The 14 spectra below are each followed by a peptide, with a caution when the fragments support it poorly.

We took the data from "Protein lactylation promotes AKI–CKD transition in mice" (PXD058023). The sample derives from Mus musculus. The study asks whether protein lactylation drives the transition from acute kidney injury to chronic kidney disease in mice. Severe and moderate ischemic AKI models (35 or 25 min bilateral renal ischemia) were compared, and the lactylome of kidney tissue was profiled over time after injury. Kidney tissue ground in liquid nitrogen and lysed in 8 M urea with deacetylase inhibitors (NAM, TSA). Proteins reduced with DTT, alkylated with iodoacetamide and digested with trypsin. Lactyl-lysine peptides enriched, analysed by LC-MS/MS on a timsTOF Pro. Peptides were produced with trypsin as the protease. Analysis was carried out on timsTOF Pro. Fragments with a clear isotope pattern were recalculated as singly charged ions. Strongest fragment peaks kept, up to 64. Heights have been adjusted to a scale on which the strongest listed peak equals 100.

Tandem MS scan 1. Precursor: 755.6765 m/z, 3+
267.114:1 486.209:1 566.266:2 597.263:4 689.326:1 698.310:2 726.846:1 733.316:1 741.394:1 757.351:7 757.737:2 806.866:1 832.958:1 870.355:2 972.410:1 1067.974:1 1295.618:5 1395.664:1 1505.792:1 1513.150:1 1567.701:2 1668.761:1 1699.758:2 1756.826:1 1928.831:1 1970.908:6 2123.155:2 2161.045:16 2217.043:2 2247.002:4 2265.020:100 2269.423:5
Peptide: MYGK(hib)SLYHDITGDTSGDYR
Match probability: 35%
Precursor neutral mass: 2264.008 Da
Fragment ions:
267.114 1 a2+
486.209 1 y9++
566.266 2 b4+
597.263 4 y5+
689.326 1 b11-H2O++
698.310 2 y6+
726.846 1 b12++
733.316 1 ?
741.394 1 ?
757.351 7 ?
757.737 2 ?
806.866 1 y14++
832.958 1 ?
870.355 2 y8+
972.410 1 ?
1067.974 1 ?
1295.618 5 ?
1395.664 1 b11+
1505.792 1 ?
1513.150 1 ?
1567.701 2 b13+
1668.761 1 b14+
1699.758 2 y15+
1756.826 1 ?
1928.831 1 ?
1970.908 6 y17+
2123.155 2 ?
2161.045 16 ?
2217.043 2 ?
2247.002 4 ?
2265.020 100 precursor+
2269.423 5 ?

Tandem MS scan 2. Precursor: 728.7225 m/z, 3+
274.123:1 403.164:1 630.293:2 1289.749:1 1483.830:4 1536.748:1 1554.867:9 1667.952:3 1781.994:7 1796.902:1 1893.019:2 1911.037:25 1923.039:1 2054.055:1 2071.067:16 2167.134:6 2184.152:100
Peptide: LC(cam)ENIAGHLK(hib)DAQLFIQK
Match probability: 85%
Precursor neutral mass: 2183.146 Da
Residues whose order the peaks leave open: G7-H8, L9-Q13, L14-F15, I16-K18
Fragment ions:
274.123 1 b2+
403.164 1 b3+
630.293 2 b5+
1289.749 1 y10+
1483.830 4 y12+
1536.748 1 b13+
1554.867 9 y13+
1667.952 3 y14+
1781.994 7 y15+
1796.902 1 b15+
1893.019 2 y16-H2O+
1911.037 25 y16+
1923.039 1 ?
2054.055 1 y17-NH3+
2071.067 16 y17+
2167.134 6 ?
2184.152 100 precursor+

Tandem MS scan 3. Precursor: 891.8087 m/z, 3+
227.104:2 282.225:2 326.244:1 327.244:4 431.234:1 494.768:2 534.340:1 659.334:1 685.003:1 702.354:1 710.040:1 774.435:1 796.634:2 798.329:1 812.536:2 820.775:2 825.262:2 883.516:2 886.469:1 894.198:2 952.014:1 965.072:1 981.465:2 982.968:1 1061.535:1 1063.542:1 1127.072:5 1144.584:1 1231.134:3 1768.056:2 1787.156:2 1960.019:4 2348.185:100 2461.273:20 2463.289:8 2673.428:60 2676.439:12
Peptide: VLLPEYGGTK(hib)VVLDDKDYFLFR
Match probability: 30%
Precursor neutral mass: 2672.404 Da
Fragment ions:
227.104 2 internal PE
282.225 2 ?
326.244 1 b3+
327.244 4 ?
431.234 1 ?
494.768 2 y7++
534.340 1 ?
659.334 1 ?
685.003 1 ?
702.354 1 ?
710.040 1 ?
774.435 1 ?
796.634 2 ?
798.329 1 ?
812.536 2 ?
820.775 2 ?
825.262 2 ?
883.516 2 ?
886.469 1 ?
894.198 2 ?
952.014 1 ?
965.072 1 ?
981.465 2 ?
982.968 1 ?
1061.535 1 y17++
1063.542 1 ?
1127.072 5 ?
1144.584 1 ?
1231.134 3 y20++
1768.056 2 ?
1787.156 2 ?
1960.019 4 ?
2348.185 100 y19+
2461.273 20 y20+
2463.289 8 ?
2673.428 60 precursor+
2676.439 12 ?

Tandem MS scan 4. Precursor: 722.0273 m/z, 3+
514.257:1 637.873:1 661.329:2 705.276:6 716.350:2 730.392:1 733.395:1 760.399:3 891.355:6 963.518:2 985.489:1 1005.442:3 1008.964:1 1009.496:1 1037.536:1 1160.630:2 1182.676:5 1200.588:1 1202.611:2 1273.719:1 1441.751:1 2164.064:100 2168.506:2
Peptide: REDLFVVSK(hib)LWC(cam)TC(cam)HK
Match probability: 40%
Precursor neutral mass: 2163.060 Da
Fragment ions:
514.257 1 b4+
637.873 1 ?
661.329 2 b5+
705.276 6 y5+
716.350 2 precursor-NH3+++
730.392 1 b11++
733.395 1 ?
760.399 3 b6+
891.355 6 y6+
963.518 2 ?
985.489 1 ?
1005.442 3 ?
1008.964 1 ?
1009.496 1 b15++
1037.536 1 ?
1160.630 2 b9+
1182.676 5 ?
1200.588 1 y8-H2O+
1202.611 2 ?
1273.719 1 b10+
1441.751 1 ?
2164.064 100 precursor+
2168.506 2 ?

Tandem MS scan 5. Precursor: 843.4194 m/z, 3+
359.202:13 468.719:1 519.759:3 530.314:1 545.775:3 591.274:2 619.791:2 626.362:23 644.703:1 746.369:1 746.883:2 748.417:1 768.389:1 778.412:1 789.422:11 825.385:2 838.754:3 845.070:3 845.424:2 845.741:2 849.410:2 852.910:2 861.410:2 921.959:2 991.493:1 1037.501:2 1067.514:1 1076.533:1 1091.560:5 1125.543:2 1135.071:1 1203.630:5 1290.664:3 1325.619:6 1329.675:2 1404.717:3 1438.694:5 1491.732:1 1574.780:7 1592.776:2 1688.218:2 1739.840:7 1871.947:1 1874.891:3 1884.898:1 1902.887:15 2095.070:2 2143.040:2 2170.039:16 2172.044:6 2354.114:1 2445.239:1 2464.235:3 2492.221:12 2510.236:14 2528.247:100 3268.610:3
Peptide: SEFYK(hib)HIVLSGGSTM(ox)YPGLPSR
Match probability: 80%
Precursor neutral mass: 2527.236 Da
Fragment ions:
359.202 13 y3+
468.719 1 ?
519.759 3 ?
530.314 1 ?
545.775 3 b8++
591.274 2 y11++
619.791 2 y12++
626.362 23 y6+
644.703 1 ?
746.369 1 b13++
746.883 2 ?
748.417 1 ?
768.389 1 ?
778.412 1 ?
789.422 11 y7+
825.385 2 ?
838.754 3 ?
845.070 3 ?
845.424 2 ?
845.741 2 ?
849.410 2 ?
852.910 2 ?
861.410 2 b15-H2O++
921.959 2 ?
991.493 1 b7+
1037.501 2 y9+
1067.514 1 ?
1076.533 1 b19-H2O++
1091.560 5 ?
1125.543 2 b20-NH3++
1135.071 1 ?
1203.630 5 b9+
1290.664 3 b10+
1325.619 6 y13+
1329.675 2 b11-H2O+
1404.717 3 b12+
1438.694 5 y14+
1491.732 1 b13+
1574.780 7 b14-H2O+
1592.776 2 b14+
1688.218 2 ?
1739.840 7 b15+
1871.947 1 ?
1874.891 3 a16+
1884.898 1 b16-H2O+
1902.887 15 b16+
2095.070 2 ?
2143.040 2 ?
2170.039 16 b19+
2172.044 6 ?
2354.114 1 b21+
2445.239 1 ?
2464.235 3 ?
2492.221 12 ?
2510.236 14 ?
2528.247 100 precursor+
3268.610 3 ?

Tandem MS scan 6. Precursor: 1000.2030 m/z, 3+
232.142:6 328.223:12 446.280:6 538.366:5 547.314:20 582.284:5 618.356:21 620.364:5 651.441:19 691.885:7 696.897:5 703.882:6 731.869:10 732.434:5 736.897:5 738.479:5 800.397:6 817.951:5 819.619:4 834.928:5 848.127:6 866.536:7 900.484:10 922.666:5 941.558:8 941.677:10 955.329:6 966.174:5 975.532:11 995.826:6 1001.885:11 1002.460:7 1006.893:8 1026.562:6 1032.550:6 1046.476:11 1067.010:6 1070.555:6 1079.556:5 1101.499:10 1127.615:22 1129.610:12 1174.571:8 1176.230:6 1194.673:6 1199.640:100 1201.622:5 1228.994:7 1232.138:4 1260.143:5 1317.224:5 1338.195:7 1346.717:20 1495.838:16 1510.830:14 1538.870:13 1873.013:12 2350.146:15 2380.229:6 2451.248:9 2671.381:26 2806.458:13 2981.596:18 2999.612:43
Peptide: TIIPLISQC(cam)TPK(hib)VDFPQDQLATLTGR
Match probability: 90%
Taxon: Mus musculus
Precursor neutral mass: 2997.587 Da
Residues whose order the peaks leave open: T1-I3, P4-L5, P11-D14, P16-D18, Q19-L20, L23-T24, G25-R26
Fragment ions:
232.142 6 y2+
328.223 12 b3+
446.280 6 y4+
538.366 5 b5+
547.314 20 y5+
582.284 5 ?
618.356 21 y6+
620.364 5 ?
651.441 19 b6+
691.885 7 ?
696.897 5 ?
703.882 6 ?
731.869 10 ?
732.434 5 ?
736.897 5 ?
738.479 5 b7+
800.397 6 ?
817.951 5 b14-H2O++
819.619 4 ?
834.928 5 ?
848.127 6 ?
866.536 7 b8+
900.484 10 b15++
922.666 5 ?
941.558 8 ?
941.677 10 ?
955.329 6 ?
966.174 5 ?
975.532 11 ?
995.826 6 ?
1001.885 11 ?
1002.460 7 ?
1006.893 8 ?
1026.562 6 b9+
1032.550 6 ?
1046.476 11 ?
1067.010 6 ?
1070.555 6 b18++
1079.556 5 ?
1101.499 10 ?
1127.615 22 b10+
1129.610 12 ?
1174.571 8 y20++
1176.230 6 ?
1194.673 6 ?
1199.640 100 y11+
1201.622 5 ?
1228.994 7 ?
1232.138 4 ?
1260.143 5 ?
1317.224 5 ?
1338.195 7 ?
1346.717 20 y12+
1495.838 16 ?
1510.830 14 ?
1538.870 13 ?
1873.013 12 ?
2350.146 15 ?
2380.229 6 ?
2451.248 9 ?
2671.381 26 y23+
2806.458 13 b25-H2O+
2981.596 18 ?
2999.612 43 ?

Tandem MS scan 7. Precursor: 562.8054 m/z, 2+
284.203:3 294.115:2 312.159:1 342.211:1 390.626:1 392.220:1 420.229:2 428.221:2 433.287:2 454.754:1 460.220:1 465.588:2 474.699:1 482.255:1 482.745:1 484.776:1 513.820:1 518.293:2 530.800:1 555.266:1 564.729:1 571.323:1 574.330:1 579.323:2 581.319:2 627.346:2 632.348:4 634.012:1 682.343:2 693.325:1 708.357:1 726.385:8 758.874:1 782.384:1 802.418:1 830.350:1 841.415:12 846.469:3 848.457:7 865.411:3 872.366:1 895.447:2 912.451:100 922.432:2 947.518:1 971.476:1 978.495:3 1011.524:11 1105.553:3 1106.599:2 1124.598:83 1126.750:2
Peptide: LVADFM(ox)AK(hib)K
Match probability: 80%
Competing matches: LVADFM(ox)AKK(hib) (10%)
Taxon: Mus musculus
Precursor neutral mass: 1123.596 Da
Fragment ions, assuming the first:
284.203 3 ?
294.115 2 ?
312.159 1 ?
342.211 1 ?
390.626 1 ?
392.220 1 ?
420.229 2 ?
428.221 2 ?
433.287 2 ?
454.754 1 ?
460.220 1 ?
465.588 2 ?
474.699 1 ?
482.255 1 ?
482.745 1 ?
484.776 1 ?
513.820 1 ?
518.293 2 ?
530.800 1 ?
555.266 1 ?
564.729 1 ?
571.323 1 ?
574.330 1 ?
579.323 2 y4+
581.319 2 ?
627.346 2 ?
632.348 4 ?
634.012 1 ?
682.343 2 ?
693.325 1 b6+
708.357 1 ?
726.385 8 y5+
758.874 1 ?
782.384 1 ?
802.418 1 ?
830.350 1 ?
841.415 12 y6+
846.469 3 ?
848.457 7 y7-CH4SO+
865.411 3 ?
872.366 1 ?
895.447 2 ?
912.451 100 y7+
922.432 2 ?
947.518 1 y8-CH4SO+
971.476 1 ?
978.495 3 b8+
1011.524 11 y8+
1105.553 3 ?
1106.599 2 ?
1124.598 83 precursor+
1126.750 2 ?

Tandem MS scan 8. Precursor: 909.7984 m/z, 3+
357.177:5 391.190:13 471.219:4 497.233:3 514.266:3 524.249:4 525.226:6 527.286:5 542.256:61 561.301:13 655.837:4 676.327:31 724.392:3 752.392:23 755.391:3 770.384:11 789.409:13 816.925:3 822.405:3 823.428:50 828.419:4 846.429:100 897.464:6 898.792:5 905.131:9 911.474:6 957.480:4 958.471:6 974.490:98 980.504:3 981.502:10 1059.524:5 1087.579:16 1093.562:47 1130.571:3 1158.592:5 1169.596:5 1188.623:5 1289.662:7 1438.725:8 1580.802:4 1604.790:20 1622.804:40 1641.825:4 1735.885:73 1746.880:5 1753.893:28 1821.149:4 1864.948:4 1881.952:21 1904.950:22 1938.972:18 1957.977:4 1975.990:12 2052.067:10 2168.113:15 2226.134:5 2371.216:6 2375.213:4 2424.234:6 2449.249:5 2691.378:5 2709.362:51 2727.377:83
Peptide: LDQGGAPLAGTNK(hib)ETTIQGLDGLSER
Match probability: 75%
Precursor neutral mass: 2726.373 Da
Fragment ions:
357.177 5 b3+
391.190 13 y3+
471.219 4 b5+
497.233 3 ?
514.266 3 ?
524.249 4 b6-H2O+
525.226 6 b6-NH3+
527.286 5 ?
542.256 61 b6+
561.301 13 y5+
655.837 4 ?
676.327 31 y6+
724.392 3 ?
752.392 23 b8+
755.391 3 ?
770.384 11 b15++
789.409 13 y7+
816.925 3 y14++
822.405 3 ?
823.428 50 b9+
828.419 4 y8-H2O+
846.429 100 y8+
897.464 6 ?
898.792 5 ?
905.131 9 ?
911.474 6 ?
957.480 4 ?
958.471 6 ?
974.490 98 y9+
980.504 3 ?
981.502 10 b11+
1059.524 5 ?
1087.579 16 y10+
1093.562 47 y20++
1130.571 3 ?
1158.592 5 ?
1169.596 5 ?
1188.623 5 y11+
1289.662 7 y12+
1438.725 8 b14+
1580.802 4 ?
1604.790 20 ?
1622.804 40 b16-H2O+
1641.825 4 ?
1735.885 73 b17-H2O+
1746.880 5 y15+
1753.893 28 b17+
1821.149 4 ?
1864.948 4 b18-NH3+
1881.952 21 b18+
1904.950 22 y17+
1938.972 18 b19+
1957.977 4 y18-H2O+
1975.990 12 y18+
2052.067 10 b20+
2168.113 15 y20-H2O+
2226.134 5 ?
2371.216 6 y23+
2375.213 4 ?
2424.234 6 b24+
2449.249 5 ?
2691.378 5 ?
2709.362 51 ?
2727.377 83 precursor+

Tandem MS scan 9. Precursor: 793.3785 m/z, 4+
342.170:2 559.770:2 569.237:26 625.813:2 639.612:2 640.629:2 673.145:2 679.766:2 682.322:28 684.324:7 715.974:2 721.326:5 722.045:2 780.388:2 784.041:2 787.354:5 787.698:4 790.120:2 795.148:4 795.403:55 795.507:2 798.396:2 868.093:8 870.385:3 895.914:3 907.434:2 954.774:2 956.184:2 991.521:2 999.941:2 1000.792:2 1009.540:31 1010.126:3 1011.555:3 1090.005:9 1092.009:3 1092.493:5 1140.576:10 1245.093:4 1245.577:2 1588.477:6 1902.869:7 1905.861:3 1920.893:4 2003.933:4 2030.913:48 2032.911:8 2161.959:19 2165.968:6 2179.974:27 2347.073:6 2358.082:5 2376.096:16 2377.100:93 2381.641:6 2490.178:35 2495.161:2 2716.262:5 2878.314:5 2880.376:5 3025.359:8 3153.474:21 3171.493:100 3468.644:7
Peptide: YKPVC(cam)NQVEC(cam)HPYLNQMK(hib)LLDFC(cam)K
Match probability: 40%
Precursor neutral mass: 3169.485 Da
Fragment ions:
342.170 2 ?
559.770 2 b9++
569.237 26 y4+
625.813 2 y9-H2O++
639.612 2 ?
640.629 2 ?
673.145 2 ?
679.766 2 ?
682.322 28 y5+
684.324 7 ?
715.974 2 ?
721.326 5 b17+++
722.045 2 ?
780.388 2 ?
784.041 2 ?
787.354 5 ?
787.698 4 ?
790.120 2 ?
795.148 4 ?
795.403 55 y6+
795.507 2 ?
798.396 2 ?
868.093 8 b20+++
870.385 3 ?
895.914 3 ?
907.434 2 ?
954.774 2 ?
956.184 2 ?
991.521 2 y7-H2O+
999.941 2 ?
1000.792 2 ?
1009.540 31 y7+
1010.126 3 ?
1011.555 3 ?
1090.005 9 ?
1092.009 3 ?
1092.493 5 ?
1140.576 10 y8+
1245.093 4 b19++
1245.577 2 ?
1588.477 6 ?
1902.869 7 b15+
1905.861 3 ?
1920.893 4 ?
2003.933 4 ?
2030.913 48 b16+
2032.911 8 ?
2161.959 19 b17+
2165.968 6 ?
2179.974 27 ?
2347.073 6 ?
2358.082 5 b18-H2O+
2376.096 16 b18+
2377.100 93 ?
2381.641 6 ?
2490.178 35 ?
2495.161 2 ?
2716.262 5 ?
2878.314 5 ?
2880.376 5 ?
3025.359 8 ?
3153.474 21 ?
3171.493 100 ?
3468.644 7 ?

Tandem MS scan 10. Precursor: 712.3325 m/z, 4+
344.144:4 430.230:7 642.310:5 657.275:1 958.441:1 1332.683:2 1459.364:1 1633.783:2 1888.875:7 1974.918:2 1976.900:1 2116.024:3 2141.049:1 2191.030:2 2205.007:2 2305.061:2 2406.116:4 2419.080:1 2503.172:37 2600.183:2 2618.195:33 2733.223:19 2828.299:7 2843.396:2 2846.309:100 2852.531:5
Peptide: IDDPTDSKPEDWDK(hib)PEHIPDPDAK
Match probability: 30%
Competing matches: IDDPTDSK(hib)PEDWDKPEHIPDPDAK (5%)
Precursor neutral mass: 2845.301 Da
Fragment ions, assuming the first:
344.144 4 b3+
430.230 7 y4+
642.310 5 y6+
657.275 1 b6+
958.441 1 ?
1332.683 2 y11+
1459.364 1 ?
1633.783 2 y13+
1888.875 7 ?
1974.918 2 y16+
1976.900 1 ?
2116.024 3 ?
2141.049 1 ?
2191.030 2 ?
2205.007 2 b18+
2305.061 2 y19+
2406.116 4 y20+
2419.080 1 ?
2503.172 37 y21+
2600.183 2 y22-H2O+
2618.195 33 y22+
2733.223 19 y23+
2828.299 7 ?
2843.396 2 ?
2846.309 100 precursor+
2852.531 5 ?

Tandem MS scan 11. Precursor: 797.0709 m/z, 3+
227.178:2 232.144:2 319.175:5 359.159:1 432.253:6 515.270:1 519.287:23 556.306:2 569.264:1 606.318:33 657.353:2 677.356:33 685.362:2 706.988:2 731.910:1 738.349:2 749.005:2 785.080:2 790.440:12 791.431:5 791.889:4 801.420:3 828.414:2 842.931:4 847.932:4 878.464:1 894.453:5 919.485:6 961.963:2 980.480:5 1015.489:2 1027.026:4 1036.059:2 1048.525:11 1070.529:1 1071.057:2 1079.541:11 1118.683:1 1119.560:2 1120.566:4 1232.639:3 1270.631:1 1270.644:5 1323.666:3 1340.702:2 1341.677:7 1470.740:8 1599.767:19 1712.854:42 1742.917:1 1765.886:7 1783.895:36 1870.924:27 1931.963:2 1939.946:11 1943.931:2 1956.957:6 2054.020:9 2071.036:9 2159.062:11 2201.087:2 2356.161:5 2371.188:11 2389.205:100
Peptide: KQADLEK(hib)EELAEELASSLSGR
Match probability: 90%
Taxon: Mus musculus
Precursor neutral mass: 2388.191 Da
Residues whose order the peaks leave open: K1-L5, E6-E9, G20-R21
Fragment ions:
227.178 2 ?
232.144 2 ?
319.175 5 y3+
359.159 1 ?
432.253 6 y4+
515.270 1 ?
519.287 23 y5+
556.306 2 b5+
569.264 1 ?
606.318 33 y6+
657.353 2 ?
677.356 33 y7+
685.362 2 ?
706.988 2 ?
731.910 1 ?
738.349 2 ?
749.005 2 ?
785.080 2 ?
790.440 12 y8+
791.431 5 ?
791.889 4 ?
801.420 3 ?
828.414 2 ?
842.931 4 ?
847.932 4 b14-H2O++
878.464 1 ?
894.453 5 ?
919.485 6 y9+
961.963 2 ?
980.480 5 ?
1015.489 2 ?
1027.026 4 b18-H2O++
1036.059 2 ?
1048.525 11 y10+
1070.529 1 b19-H2O++
1071.057 2 ?
1079.541 11 b19++
1118.683 1 ?
1119.560 2 y11+
1120.566 4 ?
1232.639 3 y12+
1270.631 1 ?
1270.644 5 b10+
1323.666 3 b11-H2O+
1340.702 2 ?
1341.677 7 b11+
1470.740 8 b12+
1599.767 19 b13+
1712.854 42 b14+
1742.917 1 ?
1765.886 7 b15-H2O+
1783.895 36 b15+
1870.924 27 b16+
1931.963 2 ?
1939.946 11 b17-H2O+
1943.931 2 ?
1956.957 6 ?
2054.020 9 b18-NH3+
2071.036 9 b18+
2159.062 11 ?
2201.087 2 ?
2356.161 5 ?
2371.188 11 ?
2389.205 100 precursor+

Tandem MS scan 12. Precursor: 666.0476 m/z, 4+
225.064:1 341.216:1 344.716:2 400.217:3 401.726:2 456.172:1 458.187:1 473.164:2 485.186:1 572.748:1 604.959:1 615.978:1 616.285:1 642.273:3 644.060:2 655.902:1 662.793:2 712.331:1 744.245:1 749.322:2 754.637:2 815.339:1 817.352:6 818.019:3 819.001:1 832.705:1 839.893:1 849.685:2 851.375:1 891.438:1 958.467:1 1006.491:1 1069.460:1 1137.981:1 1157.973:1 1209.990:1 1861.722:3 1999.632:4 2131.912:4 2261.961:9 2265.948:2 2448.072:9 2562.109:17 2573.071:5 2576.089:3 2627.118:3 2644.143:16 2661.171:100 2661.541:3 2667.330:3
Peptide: VNK(cm)EC(cam)C(cam)HGDLLEC(cam)ADDRAELAK
Match probability: 35%
Precursor neutral mass: 2660.161 Da
Fragment ions:
225.064 1 ?
341.216 1 ?
344.716 2 ?
400.217 3 b3+
401.726 2 y7++
456.172 1 ?
458.187 1 ?
473.164 2 ?
485.186 1 b7-NH3++
572.748 1 ?
604.959 1 y16+++
615.978 1 ?
616.285 1 ?
642.273 3 ?
644.060 2 ?
655.902 1 ?
662.793 2 ?
712.331 1 ?
744.245 1 ?
749.322 2 ?
754.637 2 ?
815.339 1 ?
817.352 6 ?
818.019 3 ?
819.001 1 ?
832.705 1 ?
839.893 1 ?
849.685 2 ?
851.375 1 ?
891.438 1 ?
958.467 1 ?
1006.491 1 ?
1069.460 1 ?
1137.981 1 ?
1157.973 1 ?
1209.990 1 ?
1861.722 3 ?
1999.632 4 ?
2131.912 4 ?
2261.961 9 y19+
2265.948 2 ?
2448.072 9 y20+
2562.109 17 y21+
2573.071 5 ?
2576.089 3 ?
2627.118 3 ?
2644.143 16 ?
2661.171 100 precursor+
2661.541 3 ?
2667.330 3 ?

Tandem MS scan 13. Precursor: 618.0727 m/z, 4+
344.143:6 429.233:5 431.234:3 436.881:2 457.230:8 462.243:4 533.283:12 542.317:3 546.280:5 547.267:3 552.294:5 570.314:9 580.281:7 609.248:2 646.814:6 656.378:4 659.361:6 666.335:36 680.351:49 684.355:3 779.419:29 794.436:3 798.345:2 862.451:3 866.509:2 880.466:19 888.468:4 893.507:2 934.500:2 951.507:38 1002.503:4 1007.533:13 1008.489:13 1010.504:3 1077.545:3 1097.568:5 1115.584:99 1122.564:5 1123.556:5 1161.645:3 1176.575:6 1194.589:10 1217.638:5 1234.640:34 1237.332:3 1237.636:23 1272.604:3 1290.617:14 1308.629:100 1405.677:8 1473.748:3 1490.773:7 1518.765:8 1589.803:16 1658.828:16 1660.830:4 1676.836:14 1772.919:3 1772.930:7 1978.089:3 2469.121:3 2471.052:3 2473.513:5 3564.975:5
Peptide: unassigned
Precursor neutral mass: 2468.262 Da

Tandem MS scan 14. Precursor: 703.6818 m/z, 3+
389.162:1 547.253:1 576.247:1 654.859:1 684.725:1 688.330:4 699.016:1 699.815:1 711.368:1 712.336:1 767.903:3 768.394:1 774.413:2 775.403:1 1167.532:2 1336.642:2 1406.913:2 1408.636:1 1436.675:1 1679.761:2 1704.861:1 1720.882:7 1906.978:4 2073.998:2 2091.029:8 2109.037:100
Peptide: SDK(cm)WIDIHNPATNEVVGR
Match probability: 40%
Precursor neutral mass: 2108.024 Da
Fragment ions:
389.162 1 b3+
547.253 1 ?
576.247 1 ?
654.859 1 ?
684.725 1 ?
688.330 4 b5+
699.016 1 ?
699.815 1 ?
711.368 1 y13++
712.336 1 ?
767.903 3 y14++
768.394 1 ?
774.413 2 y7+
775.403 1 ?
1167.532 2 b9+
1336.642 2 ?
1406.913 2 ?
1408.636 1 ?
1436.675 1 b12+
1679.761 2 b14+
1704.861 1 ?
1720.882 7 y15+
1906.978 4 y16+
2073.998 2 ?
2091.029 8 ?
2109.037 100 precursor+